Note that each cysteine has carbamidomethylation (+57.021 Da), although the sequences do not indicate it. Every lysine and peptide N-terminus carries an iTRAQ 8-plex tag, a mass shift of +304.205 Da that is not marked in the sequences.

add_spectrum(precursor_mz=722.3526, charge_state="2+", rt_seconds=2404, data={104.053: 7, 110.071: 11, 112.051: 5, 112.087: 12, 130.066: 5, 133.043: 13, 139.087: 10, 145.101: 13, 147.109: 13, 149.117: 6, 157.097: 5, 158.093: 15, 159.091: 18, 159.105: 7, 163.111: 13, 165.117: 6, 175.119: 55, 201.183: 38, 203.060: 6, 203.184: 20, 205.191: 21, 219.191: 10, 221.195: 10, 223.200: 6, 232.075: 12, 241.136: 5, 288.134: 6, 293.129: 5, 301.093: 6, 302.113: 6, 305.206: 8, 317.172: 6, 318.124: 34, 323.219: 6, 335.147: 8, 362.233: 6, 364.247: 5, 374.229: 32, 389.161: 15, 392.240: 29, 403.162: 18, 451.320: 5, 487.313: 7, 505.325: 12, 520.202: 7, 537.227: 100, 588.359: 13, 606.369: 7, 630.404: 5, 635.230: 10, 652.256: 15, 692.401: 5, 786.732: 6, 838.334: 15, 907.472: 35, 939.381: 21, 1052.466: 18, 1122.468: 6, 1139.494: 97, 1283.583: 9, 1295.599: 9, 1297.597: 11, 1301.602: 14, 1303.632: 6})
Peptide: SLTWDMACR
Confidence: firm
Error: -3.2 ppm | Matched intensity: 53% | Backbone bonds with an ion: 7 of 8 | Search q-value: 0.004 | Precursor neutral mass: 1442.691 Da | Residues the ladder does not order: M6-A7
Matched peaks: imm. M = 104.053; imm. R-NH3 = 112.087; imm. C(cam) = 133.043; y1-NH3 = 158.093; imm. W = 159.091; y1 = 175.119; AC internal = 232.075; TW internal = 288.134; WD internal = 302.113; y2-NH3 = 318.124; y2 = 335.147; a1 = 364.247; y3-NH3 = 389.161; b1 = 392.240; TWD internal = 403.162; b2-H2O = 487.313; b2 = 505.325; y4-NH3 = 520.202; y4 = 537.227; b3-H2O = 588.359; b3 = 606.369; y5-NH3 = 635.230; y5 = 652.256; y6 = 838.334; b5 = 907.472; y7 = 939.381; y8 = 1052.466

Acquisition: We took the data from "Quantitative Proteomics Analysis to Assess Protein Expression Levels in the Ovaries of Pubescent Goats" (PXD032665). Source species: Capra hircus. Recorded for this sample: strain: Anhui white goat; material: ovary; itraq mix: prepubertal and pubertal ovaries. Digestion enzyme: trypsin. The instrument used was Q Exactive HF.